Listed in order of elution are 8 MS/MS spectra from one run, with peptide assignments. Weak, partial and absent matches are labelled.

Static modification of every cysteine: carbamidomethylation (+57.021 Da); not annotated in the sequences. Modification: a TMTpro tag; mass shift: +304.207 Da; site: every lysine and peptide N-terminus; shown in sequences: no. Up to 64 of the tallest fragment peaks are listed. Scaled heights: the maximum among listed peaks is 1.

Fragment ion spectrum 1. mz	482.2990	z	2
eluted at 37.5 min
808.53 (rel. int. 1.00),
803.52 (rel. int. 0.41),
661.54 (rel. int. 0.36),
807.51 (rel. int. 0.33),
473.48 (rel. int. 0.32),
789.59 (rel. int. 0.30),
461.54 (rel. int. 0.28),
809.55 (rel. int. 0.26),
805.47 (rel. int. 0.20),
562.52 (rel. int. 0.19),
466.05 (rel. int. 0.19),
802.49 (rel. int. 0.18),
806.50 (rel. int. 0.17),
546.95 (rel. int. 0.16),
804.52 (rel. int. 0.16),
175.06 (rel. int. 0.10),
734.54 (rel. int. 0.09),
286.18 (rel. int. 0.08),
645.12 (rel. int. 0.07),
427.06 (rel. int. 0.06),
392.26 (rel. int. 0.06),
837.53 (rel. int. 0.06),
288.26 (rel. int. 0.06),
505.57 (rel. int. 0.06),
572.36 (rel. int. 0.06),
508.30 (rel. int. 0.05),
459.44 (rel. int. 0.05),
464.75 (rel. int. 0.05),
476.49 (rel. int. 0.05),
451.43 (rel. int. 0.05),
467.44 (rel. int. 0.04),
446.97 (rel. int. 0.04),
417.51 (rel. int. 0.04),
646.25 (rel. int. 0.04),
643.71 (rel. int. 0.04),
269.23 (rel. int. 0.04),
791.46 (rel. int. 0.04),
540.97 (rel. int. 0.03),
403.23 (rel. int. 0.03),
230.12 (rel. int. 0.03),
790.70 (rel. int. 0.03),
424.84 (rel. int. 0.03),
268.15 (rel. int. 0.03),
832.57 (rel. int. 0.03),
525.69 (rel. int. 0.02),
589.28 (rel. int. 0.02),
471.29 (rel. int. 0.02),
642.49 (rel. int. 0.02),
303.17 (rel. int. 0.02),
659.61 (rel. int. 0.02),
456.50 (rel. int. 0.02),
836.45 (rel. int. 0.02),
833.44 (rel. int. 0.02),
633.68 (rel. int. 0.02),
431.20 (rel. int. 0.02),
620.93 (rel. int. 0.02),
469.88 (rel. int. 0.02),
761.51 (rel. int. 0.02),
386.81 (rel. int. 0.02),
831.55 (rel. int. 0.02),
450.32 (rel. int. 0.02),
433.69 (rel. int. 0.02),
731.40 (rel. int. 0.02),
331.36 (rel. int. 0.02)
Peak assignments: no ion series assigned
Interpretation: unknown
Neutral mass: 962.583 Da

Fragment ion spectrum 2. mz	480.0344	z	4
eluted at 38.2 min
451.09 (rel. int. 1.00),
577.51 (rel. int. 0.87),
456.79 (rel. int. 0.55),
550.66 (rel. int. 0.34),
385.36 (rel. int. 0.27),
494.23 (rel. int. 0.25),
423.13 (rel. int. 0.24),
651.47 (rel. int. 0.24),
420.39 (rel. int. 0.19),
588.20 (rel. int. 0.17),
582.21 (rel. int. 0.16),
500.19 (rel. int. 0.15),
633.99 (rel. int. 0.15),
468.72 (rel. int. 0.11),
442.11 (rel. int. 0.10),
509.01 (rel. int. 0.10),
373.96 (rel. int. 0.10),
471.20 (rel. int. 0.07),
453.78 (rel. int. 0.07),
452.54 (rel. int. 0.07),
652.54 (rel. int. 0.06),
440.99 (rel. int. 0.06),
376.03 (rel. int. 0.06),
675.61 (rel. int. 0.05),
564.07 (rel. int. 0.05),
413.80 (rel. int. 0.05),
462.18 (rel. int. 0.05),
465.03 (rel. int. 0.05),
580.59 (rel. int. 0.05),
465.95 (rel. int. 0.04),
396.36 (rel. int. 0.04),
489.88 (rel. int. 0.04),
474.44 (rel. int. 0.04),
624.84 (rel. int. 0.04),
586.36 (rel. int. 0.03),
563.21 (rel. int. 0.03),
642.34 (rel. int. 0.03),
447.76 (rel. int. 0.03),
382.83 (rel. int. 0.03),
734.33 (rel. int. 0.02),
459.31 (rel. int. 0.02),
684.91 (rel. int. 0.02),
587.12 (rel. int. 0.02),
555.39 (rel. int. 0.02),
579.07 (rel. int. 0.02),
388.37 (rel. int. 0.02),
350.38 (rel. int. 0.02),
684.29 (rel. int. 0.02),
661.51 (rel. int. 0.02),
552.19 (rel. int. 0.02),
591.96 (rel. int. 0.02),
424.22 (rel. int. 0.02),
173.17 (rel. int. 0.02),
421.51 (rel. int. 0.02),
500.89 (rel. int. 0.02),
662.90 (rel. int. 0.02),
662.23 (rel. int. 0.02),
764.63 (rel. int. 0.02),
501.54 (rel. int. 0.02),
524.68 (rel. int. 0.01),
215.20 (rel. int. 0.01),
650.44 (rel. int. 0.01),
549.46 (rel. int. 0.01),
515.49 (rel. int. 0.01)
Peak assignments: no ion series assigned
Interpretation: not identified
Neutral mass: 1916.108 Da

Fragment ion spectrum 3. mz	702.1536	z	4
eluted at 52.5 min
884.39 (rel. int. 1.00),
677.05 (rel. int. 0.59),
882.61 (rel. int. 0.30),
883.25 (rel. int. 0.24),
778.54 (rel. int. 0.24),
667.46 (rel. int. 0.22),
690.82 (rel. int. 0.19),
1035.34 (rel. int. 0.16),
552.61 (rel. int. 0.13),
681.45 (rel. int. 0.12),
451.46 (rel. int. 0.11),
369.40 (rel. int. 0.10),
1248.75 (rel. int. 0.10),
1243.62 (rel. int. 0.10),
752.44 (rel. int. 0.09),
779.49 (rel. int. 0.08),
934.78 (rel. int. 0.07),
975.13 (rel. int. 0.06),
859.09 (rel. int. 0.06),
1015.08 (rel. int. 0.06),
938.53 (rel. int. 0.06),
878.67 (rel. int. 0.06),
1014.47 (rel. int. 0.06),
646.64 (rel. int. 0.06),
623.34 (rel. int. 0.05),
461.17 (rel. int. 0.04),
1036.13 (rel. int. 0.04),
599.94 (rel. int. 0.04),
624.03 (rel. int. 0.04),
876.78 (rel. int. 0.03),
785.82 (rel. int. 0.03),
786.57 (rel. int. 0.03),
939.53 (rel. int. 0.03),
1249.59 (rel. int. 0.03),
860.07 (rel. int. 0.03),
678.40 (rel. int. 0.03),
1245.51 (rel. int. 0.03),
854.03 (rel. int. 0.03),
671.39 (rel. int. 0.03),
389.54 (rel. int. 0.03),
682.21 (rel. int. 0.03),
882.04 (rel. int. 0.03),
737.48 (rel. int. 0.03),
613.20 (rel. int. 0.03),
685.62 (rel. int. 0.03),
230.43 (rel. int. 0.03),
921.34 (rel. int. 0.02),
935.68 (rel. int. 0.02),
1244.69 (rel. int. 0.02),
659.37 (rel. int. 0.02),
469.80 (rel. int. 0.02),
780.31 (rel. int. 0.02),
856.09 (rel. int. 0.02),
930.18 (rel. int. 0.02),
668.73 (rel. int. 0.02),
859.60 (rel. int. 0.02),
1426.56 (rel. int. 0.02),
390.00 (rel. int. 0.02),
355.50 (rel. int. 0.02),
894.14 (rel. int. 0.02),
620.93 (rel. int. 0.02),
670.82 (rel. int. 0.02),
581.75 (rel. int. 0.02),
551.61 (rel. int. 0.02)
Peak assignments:
b9+++ 677.05
y4 778.54
b4++ or y12+++ 690.82
y12++ 1035.34
y2 552.61
y3 681.45
y1 451.46
b1++ 369.40
b11+++ 752.44
y4 isotope 779.49
b8++ 934.78
y5 938.53
y5 isotope 939.53
b1 737.48
y5++ 469.80
y10++ 930.18
y9 1426.56
Interpretation: KPLKPCCACPETK [95%]
Theoretical neutral mass: 2804.5857 Da
Backbone bonds with an ion: 8 of 12
Neutral mass: 2804.585 Da

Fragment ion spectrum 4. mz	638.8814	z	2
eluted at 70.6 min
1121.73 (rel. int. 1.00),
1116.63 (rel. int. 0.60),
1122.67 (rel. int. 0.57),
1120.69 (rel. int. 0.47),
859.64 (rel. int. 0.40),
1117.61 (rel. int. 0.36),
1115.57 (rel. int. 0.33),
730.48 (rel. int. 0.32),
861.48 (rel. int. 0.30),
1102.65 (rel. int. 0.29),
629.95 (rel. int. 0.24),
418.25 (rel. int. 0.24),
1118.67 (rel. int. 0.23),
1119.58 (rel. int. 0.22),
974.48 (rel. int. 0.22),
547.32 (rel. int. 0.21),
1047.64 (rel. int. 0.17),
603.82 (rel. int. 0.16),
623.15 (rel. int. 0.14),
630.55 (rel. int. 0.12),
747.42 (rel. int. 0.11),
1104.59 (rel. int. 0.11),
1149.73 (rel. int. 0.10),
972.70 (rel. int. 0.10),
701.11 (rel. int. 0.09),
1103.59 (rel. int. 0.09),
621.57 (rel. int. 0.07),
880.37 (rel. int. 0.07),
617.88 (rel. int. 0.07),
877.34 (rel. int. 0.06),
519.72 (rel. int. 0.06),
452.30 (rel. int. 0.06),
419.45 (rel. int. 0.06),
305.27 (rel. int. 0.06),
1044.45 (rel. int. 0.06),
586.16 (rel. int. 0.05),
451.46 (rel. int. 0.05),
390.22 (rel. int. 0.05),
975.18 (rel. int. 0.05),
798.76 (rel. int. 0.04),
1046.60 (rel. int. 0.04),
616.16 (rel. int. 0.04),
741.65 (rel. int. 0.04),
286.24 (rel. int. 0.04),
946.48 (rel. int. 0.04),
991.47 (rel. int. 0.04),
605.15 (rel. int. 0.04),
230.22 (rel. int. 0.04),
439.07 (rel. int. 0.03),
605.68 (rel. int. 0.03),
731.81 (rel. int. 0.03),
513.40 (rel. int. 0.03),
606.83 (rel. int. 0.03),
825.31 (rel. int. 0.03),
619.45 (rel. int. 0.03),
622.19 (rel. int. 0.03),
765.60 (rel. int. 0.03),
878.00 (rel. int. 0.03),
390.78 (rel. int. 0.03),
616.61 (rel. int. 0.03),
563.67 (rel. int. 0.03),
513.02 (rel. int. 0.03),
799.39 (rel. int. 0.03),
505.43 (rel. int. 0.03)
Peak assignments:
y7 859.64
y6 730.48
b5 861.48
b7 1102.65
p-H2O++ 629.95
b1 418.25
b6 974.48
b2 547.32
b4 747.42
b7 isotope 1103.59
a1 390.22
Interpretation: LESLNIQR [85%]
Theoretical neutral mass: 1275.7471 Da
Backbone bonds with an ion: 6 of 7
Neutral mass: 1275.748 Da

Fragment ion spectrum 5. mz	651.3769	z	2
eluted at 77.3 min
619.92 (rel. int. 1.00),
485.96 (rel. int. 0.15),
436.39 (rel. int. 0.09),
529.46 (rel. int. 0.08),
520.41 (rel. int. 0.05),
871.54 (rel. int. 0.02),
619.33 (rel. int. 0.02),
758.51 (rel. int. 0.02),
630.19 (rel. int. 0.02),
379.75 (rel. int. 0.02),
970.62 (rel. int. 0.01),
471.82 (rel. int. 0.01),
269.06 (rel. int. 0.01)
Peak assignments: no ion series assigned
Interpretation: unassigned
Neutral mass: 1300.739 Da

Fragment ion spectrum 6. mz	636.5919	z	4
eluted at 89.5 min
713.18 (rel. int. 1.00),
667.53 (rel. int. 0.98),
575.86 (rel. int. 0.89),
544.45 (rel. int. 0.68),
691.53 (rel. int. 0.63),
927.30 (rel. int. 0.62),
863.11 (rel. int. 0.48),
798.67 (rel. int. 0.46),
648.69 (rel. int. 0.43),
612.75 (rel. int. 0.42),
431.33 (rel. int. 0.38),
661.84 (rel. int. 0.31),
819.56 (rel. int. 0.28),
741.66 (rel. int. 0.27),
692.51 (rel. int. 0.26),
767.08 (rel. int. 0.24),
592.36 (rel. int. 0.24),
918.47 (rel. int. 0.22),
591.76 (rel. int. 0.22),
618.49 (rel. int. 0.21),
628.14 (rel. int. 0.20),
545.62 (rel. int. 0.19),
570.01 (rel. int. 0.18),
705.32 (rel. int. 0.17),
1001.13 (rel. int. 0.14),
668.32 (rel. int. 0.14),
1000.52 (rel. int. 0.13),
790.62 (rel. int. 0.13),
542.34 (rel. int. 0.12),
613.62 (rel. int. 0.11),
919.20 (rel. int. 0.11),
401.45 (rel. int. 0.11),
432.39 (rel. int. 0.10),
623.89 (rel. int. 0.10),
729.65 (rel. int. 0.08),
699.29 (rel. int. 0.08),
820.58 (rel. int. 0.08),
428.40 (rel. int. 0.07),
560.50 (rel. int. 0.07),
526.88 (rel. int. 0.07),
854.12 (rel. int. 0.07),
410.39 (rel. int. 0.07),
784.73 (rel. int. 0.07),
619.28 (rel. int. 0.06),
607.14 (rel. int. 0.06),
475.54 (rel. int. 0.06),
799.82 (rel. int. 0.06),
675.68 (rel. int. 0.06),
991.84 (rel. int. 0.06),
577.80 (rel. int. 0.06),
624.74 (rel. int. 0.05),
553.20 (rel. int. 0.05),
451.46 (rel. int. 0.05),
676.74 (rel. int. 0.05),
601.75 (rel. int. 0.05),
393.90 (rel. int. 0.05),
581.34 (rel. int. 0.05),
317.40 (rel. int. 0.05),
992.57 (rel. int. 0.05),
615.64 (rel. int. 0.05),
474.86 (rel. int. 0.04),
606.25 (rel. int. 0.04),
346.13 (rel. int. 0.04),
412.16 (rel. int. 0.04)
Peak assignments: no ion series assigned
Interpretation: no reliable match
Neutral mass: 2542.338 Da

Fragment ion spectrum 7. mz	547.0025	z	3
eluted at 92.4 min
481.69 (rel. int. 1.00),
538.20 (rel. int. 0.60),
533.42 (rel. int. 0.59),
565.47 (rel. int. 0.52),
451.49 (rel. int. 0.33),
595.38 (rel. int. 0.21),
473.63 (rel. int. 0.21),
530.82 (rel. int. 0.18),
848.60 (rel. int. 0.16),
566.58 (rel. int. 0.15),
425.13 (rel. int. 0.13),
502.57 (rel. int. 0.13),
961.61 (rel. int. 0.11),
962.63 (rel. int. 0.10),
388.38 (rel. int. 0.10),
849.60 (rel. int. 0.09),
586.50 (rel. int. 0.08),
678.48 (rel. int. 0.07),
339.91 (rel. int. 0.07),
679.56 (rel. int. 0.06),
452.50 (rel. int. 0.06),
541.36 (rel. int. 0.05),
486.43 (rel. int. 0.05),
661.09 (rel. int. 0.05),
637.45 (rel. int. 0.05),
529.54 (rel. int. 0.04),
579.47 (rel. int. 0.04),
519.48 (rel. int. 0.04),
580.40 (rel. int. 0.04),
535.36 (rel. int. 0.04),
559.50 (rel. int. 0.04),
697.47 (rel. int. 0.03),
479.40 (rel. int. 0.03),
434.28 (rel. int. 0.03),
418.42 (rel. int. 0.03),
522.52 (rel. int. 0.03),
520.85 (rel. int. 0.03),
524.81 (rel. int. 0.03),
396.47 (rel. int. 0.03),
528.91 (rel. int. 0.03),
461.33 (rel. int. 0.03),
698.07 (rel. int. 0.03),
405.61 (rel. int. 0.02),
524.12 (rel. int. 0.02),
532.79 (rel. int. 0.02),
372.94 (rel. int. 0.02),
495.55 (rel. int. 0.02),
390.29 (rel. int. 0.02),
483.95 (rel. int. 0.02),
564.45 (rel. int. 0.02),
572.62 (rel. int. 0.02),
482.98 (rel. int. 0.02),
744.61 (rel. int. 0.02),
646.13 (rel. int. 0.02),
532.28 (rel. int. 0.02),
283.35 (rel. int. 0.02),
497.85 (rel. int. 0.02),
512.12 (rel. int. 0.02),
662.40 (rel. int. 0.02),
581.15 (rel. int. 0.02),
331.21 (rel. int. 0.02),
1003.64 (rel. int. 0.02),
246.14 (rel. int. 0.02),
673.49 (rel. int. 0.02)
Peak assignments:
b6++ 481.69
b7++ 538.20
y2 565.47
y1 451.49
b5 848.60
y2 isotope 566.58
b5++ 425.13
b6 961.61
b5 isotope 849.60
y3 678.48
y1 isotope 452.50
b2 519.48
b1 418.42
y4++ 396.47
b7-H2O++ 528.91
Interpretation: LTAEELLNK [80%]
Neutral mass: 1637.986 Da

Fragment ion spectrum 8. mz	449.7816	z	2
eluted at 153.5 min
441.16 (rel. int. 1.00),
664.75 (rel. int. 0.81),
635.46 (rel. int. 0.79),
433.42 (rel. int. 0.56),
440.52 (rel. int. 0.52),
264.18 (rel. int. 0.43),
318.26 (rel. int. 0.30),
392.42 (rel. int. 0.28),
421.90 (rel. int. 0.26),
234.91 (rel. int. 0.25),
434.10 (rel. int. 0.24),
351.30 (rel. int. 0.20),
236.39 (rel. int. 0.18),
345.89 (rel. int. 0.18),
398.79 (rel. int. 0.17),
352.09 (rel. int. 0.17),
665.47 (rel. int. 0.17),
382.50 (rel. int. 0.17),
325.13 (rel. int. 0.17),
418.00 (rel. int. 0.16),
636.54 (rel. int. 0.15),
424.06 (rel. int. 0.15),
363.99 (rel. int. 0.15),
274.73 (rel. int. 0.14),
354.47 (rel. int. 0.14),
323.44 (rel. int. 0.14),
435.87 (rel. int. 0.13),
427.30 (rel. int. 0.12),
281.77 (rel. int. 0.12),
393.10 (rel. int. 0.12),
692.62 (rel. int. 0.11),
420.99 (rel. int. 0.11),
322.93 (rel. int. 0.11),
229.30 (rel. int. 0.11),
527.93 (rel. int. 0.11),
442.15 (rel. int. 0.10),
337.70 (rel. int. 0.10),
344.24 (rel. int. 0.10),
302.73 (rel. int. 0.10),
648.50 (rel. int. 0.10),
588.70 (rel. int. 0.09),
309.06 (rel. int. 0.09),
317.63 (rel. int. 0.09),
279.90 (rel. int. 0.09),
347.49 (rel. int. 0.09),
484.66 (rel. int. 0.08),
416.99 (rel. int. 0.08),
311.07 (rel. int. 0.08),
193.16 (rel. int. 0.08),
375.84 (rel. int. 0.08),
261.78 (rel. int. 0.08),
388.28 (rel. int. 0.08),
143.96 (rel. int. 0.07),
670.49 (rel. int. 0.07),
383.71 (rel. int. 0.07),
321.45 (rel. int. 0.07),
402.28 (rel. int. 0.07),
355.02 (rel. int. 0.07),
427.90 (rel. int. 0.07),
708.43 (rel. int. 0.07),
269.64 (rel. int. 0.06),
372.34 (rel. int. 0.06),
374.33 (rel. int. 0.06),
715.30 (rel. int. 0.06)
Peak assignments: no ion series assigned
Interpretation: unassigned
Neutral mass: 897.549 Da

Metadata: The origin of the sample is Mus musculus. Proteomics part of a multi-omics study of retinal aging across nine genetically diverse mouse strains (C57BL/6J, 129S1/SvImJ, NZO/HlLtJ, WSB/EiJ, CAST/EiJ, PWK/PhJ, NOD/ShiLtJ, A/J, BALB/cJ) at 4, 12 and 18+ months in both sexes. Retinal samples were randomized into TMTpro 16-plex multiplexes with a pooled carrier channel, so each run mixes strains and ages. Sample conditions: material: retina; mixed conditions: nine mouse strains at 4, 12 and 18 months, both sexes, plus pooled carrier channel. Protease for the digest: trypsin. Precursors were fragmented using CID; instrument: Orbitrap Eclipse. Fragment tolerance: 0.5 m/z.